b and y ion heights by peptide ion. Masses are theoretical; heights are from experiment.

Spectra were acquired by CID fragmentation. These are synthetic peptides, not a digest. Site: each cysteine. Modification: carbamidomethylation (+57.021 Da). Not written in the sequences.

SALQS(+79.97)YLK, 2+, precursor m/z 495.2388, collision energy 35
[147.113,7] <y1>
[159.076,13] <b2>
[260.197,7] <y2>
[272.160,45] <b3>
[295.633,3] <y4^2>
[359.662,5] <y5^2>
[400.219,16] <b4>
[416.204,100] <y6^2>
[423.260,9] <y3>
[451.723,21] <y7^2>
[567.217,1] <b5>
[590.259,25] <y4>
[718.317,26] <y5>
[730.281,4] <b6>
[831.401,55] <y6>
[843.365,7] <b7>
[902.438,2] <y7>

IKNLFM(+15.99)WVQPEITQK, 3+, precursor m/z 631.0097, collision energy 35
[242.186,2] <b2>
[356.229,1] <b3>
[358.203,26] <y6^2>
[376.219,7] <y3>
[382.212,1] <b6^2>
[422.232,8] <y7^2>
[469.313,4] <b4>
[471.766,1] <y8^2>
[475.252,4] <b7^2>
[489.303,4] <y4>
[524.786,22] <b8^2>
[564.806,7] <y9^2>
[588.815,82] <b9^2>
[616.382,7] <b5>
[618.346,7] <y5>
[701.863,2] <b11^2>
[711.858,8] <y11^2>
[715.398,100] <y6>
[758.405,3] <b12^2>
[763.417,7] <b6>
[768.400,2] <y12^2>
[808.929,1] <b13^2>
[825.421,9] <y13^2>
[843.457,42] <y7>
[872.958,4] <b14^2>
[889.469,1] <y14^2>
[942.525,2] <y8>
[949.496,4] <b7>
[1048.565,14] <b8>
[1176.623,9] <b9>

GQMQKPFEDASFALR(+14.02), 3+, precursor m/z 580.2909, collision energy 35
[186.087,9] <b2>
[187.132,1] <y3^2>
[189.135,4] <y1>
[260.666,5] <y4^2>
[302.219,18] <y2>
[304.182,3] <y5^2>
[317.128,5] <b3>
[339.700,1] <y6^2>
[373.256,29] <y3>
[445.186,8] <b4>
[461.735,1] <y8^2>
[473.726,7] <b8^2>
[520.324,46] <y4>
[531.240,13] <b9^2>
[535.269,2] <y9^2>
[566.758,36] <b10^2>
[573.281,5] <b5>
[607.356,53] <y5>
[610.274,23] <b11^2>
[647.843,15] <y11^2>
[670.334,1] <b6>
[678.393,8] <y6>
[683.808,10] <b12^2>
[711.872,26] <y12^2>
[719.327,14] <b13^2>
[775.869,8] <b14^2>
[777.393,100] <y13^2>
[793.420,11] <y7>
[817.403,3] <b7>
[922.463,1] <y8>
[946.445,4] <b8>
[1061.472,2] <b9>
[1132.509,2] <b10>